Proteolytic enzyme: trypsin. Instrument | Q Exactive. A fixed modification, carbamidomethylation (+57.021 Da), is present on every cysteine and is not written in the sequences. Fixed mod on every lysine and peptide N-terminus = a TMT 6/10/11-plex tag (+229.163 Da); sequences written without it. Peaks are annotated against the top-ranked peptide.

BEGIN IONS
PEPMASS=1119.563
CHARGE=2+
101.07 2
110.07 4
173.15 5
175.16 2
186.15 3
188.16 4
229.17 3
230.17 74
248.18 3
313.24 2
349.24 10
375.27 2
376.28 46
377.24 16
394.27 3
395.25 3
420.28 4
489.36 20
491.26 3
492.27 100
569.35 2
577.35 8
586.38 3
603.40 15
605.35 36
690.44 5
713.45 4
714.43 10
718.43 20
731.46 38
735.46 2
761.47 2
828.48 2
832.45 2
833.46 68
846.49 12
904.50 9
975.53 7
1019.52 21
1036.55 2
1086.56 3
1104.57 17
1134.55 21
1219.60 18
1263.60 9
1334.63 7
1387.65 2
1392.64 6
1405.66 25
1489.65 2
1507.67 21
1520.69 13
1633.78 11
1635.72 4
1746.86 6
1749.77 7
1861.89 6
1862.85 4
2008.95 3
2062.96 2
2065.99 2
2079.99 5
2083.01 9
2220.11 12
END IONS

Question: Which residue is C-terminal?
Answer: Lysine, K.

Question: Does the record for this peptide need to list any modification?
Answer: No, there is none to report.

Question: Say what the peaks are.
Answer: 376.28 is y(1) +K; 489.36 is y(2) +L; 603.40 is y(3) +N; 731.46 is y(4) +Q; 846.49 is y(5) +D; 975.53 is y(6) +E; 1104.57 is y(7) +E; 1219.60 is y(8) +D; 1334.63 is y(9) +D; 1405.66 is y(10) +A; 1520.69 is y(11) +D; 1633.78 is y(12) +L; 1746.86 is y(13) +I; 1861.89 is y(14) +D; 377.24 is b(1) +F; 492.27 is b(2) +D; 605.35 is b(3) +I; 718.43 is b(4) +L; 833.46 is b(5) +D; 904.50 is b(6) +A; 1019.52 is b(7) +D; 1134.55 is b(8) +D; 1263.60 is b(9) +E; 1392.64 is b(10) +E; 1507.67 is b(11) +D; 1635.72 is b(12) +Q; 1749.77 is b(13) +N; 1862.85 is b(14) +L; 586.38 is y(3)-NH3; 713.45 is y(4)-H2O; 714.43 is y(4)-NH3; 828.48 is y(5)-H2O; 1086.56 is y(7)-H2O; 1387.65 is y(10)-H2O; 1489.65 is b(11)-H2O; 349.24 is a(1); 577.35 is a(3); 690.44 is a(4); 101.07 is imm Q; 230.17 is tag ion

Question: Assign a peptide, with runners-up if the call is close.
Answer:
1. FDILDADDEEDQNLK | 99%

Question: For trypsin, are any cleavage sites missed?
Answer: Missed sites: 0.